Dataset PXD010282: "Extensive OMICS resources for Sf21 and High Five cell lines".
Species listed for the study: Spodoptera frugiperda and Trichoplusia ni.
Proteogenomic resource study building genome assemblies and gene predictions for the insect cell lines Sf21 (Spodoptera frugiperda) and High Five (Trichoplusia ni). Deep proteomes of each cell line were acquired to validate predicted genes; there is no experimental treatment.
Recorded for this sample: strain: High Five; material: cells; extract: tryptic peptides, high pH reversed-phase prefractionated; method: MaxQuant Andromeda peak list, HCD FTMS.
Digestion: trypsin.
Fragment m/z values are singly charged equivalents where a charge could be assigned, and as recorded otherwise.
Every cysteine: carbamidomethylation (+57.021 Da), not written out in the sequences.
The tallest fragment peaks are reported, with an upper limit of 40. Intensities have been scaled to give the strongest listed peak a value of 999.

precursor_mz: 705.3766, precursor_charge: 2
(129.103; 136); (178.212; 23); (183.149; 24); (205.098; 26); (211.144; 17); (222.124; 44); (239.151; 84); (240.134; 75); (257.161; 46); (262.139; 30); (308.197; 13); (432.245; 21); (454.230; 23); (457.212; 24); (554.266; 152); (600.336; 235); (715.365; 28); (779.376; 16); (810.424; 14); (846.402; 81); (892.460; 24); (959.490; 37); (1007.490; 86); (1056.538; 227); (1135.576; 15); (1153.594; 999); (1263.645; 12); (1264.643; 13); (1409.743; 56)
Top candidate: KQPPIMDPAGLDK
Assignment confidence: 0.99
PTMs: none
Formula: C62H104N16O19S
Theoretical neutral mass: 1408.7384 Da
Error: +0.1 ppm
Intensity explained: 92%
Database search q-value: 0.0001
Source protein: Succinate dehydrogenase [ubiquinone] iron-sulfur subunit, mitochondrial (LOC113494956, A0A7E5VLX4)
Position in protein: 265-277
Protein's organism: Trichoplusia ni
Neutral mass: 1408.739 Da
Assignments: 262.139 y2, 432.245 y4, 600.336 y6, 715.365 y7, 846.402 y8, 959.490 y9, 1056.538 y10, 1153.594 y11, 257.161 b2, 810.424 b7, 1263.645 b12, 129.103 y1-18, 1135.576 y11-18, 239.151 b2-18, 240.134 b2-17, 1409.743 prec, 183.149 int(PI-28), 211.144 int(PI), 308.197 int(PPI), 454.230 int(PAGLD), 457.212 int(PIMD), 554.266 int(PPIMD), 1264.643 b12+i